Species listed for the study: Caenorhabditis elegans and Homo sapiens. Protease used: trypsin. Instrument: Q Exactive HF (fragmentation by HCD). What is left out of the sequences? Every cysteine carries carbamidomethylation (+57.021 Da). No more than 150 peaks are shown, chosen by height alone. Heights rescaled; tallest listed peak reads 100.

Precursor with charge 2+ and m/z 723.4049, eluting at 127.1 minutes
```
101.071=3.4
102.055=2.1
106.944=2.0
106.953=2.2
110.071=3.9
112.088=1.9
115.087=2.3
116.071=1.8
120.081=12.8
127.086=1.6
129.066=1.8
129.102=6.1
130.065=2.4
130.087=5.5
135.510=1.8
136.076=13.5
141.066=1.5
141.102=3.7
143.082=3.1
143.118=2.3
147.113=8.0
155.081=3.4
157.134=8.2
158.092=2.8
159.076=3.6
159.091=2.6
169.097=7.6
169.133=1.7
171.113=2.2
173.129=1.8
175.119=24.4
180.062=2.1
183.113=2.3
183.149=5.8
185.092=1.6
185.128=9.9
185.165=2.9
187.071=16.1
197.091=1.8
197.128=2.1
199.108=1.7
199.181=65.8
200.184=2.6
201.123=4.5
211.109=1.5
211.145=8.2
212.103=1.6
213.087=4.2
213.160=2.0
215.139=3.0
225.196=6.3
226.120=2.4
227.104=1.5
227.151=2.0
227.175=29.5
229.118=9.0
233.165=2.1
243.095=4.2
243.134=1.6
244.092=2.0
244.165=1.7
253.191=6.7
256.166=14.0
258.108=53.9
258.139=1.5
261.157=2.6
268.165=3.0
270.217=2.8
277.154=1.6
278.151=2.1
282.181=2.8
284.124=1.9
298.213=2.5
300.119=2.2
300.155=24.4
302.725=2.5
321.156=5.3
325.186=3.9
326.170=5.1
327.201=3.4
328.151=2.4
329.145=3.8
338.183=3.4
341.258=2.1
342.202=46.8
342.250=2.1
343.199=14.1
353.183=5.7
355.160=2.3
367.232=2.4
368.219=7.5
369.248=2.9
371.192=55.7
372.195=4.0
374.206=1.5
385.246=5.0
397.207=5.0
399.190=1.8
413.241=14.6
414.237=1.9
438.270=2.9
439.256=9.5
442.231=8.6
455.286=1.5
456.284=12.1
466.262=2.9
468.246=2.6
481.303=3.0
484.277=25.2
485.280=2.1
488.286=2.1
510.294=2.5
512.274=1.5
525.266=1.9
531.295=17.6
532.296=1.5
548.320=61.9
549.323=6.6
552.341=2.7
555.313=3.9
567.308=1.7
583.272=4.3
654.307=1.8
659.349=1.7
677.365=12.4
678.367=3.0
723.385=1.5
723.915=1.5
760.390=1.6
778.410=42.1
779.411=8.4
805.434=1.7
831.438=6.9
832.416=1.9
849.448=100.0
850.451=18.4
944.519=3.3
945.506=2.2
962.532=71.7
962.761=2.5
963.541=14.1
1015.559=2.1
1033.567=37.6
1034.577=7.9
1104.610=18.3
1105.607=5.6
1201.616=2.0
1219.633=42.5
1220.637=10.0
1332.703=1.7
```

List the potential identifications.
LLDAAIATEPLYR
ID confidence: 99%

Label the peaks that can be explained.
mz,ion
849.448,y7
962.532,y8
199.181,a2
548.320,y4
371.192,internal LDAA
258.108,internal DAA
342.202,b3
1219.633,y11
778.410,y6
1033.567,y9
227.175,b2
484.277,b5
300.155,internal LDA
175.119,y1
850.451,y7 M+1
1104.610,y10
531.295,y4-17
187.071,internal DA
413.241,b4
963.541,y8 M+1
256.166,internal AAI
136.076,Y immonium
677.365,y5
456.284,a5
1220.637,y11 M+1
185.128,internal AI
229.118,internal LD
779.411,y6 M+1
211.145,internal PL
157.134,internal AI-28
1034.577,y9 M+1
831.438,y7-18
549.323,y4 M+1
183.149,internal PL-28
1105.607,y10 M+1
321.156,y2-17
385.246,a4
201.123,internal LD-28
372.195,internal LDAA M+1
159.076,internal DA-28
338.183,y2
327.201,internal AAIA
944.519,y8-18
143.082,internal AA
678.367,y5 M+1
466.262,b5-18
158.092,y1-17
200.184,a2 M+1
328.151,internal TEP
115.087,internal AA-28
945.506,y8-17
485.280,b5 M+1
1015.559,y9-18
102.055,E immonium
1201.616,y11-18
112.088,R-17 immonium
832.416,y7-17
399.190,internal ATEP
659.349,y5-18
199.108,internal EP-28
277.154,internal LY
532.296,y4-17 M+1
374.206,internal PLY
227.104,internal EP

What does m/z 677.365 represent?
m/z 677.365 is identified as y5, representing the last 5 residues (EPLYR), charge 1+.

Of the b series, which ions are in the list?
b2, b3, b4 and b5.